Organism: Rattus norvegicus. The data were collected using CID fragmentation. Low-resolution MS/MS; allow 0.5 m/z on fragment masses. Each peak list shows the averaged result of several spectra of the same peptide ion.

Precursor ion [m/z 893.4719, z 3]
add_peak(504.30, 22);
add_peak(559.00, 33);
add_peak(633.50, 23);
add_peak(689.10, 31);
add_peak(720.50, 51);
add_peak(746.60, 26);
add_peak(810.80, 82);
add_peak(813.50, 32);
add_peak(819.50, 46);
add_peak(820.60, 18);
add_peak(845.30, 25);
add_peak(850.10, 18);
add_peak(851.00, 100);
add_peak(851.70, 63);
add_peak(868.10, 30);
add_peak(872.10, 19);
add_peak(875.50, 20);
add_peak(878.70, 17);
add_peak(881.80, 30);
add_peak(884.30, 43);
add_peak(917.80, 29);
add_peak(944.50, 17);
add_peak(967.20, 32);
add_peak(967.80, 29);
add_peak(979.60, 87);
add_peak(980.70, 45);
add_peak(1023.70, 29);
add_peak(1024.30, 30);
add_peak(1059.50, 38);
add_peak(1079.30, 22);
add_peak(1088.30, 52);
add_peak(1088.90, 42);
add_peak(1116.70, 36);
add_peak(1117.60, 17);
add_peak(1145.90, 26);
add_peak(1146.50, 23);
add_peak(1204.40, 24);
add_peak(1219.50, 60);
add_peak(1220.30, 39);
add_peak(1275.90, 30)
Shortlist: {"KLFDELVVDKDLFHC(+57.02)VSFTIPR": "very strong"}
Modifications: carbamidomethylation on C15; Molecular formula: C124H192N30O34S; Calculated mass: 2677.3938 Da; From protein: Alpha-1-inhibitor 3 (A1i3, P14046); Residues: 72-93; Protein's organism: Rattus norvegicus
Assignments:
mz,ion
504.30,b4
559.00,y9++
633.50,y5 or b5
689.10,y11++
720.50,y6
746.60,y12++ or b6
810.80,y13++
813.50,y20+++
819.50,y7
820.60,y7 M+1
868.10,y14++
917.80,y15++
944.50,b8
967.20,y16++
979.60,y8
980.70,y8 M+1
1023.70,y17++ or b17++
1059.50,b9
1079.30,y18-H2O++
1088.30,y18++
1116.70,y9
1117.60,y9 M+1
1145.90,y19++
1204.40,b20++
1219.50,y20++
1275.90,y21++